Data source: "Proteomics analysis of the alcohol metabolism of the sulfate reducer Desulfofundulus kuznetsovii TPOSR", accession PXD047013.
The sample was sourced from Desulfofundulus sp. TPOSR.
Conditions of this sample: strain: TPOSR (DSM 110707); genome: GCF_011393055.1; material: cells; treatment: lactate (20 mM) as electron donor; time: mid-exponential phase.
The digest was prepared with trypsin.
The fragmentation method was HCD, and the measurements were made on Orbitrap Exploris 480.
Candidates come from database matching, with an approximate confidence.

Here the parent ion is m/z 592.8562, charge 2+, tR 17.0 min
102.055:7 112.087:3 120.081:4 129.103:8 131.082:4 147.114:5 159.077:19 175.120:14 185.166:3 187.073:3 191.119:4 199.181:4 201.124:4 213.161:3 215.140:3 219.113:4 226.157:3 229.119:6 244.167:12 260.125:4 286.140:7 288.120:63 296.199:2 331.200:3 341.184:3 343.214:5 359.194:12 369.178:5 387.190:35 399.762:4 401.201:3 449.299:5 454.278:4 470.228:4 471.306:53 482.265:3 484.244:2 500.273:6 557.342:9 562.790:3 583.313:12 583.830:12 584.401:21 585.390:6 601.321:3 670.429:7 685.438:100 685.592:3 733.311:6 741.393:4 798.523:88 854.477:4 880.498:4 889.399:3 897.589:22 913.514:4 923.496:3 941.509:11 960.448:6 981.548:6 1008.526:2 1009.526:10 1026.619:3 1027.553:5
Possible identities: none found
Precursor neutral mass: 1183.698 Da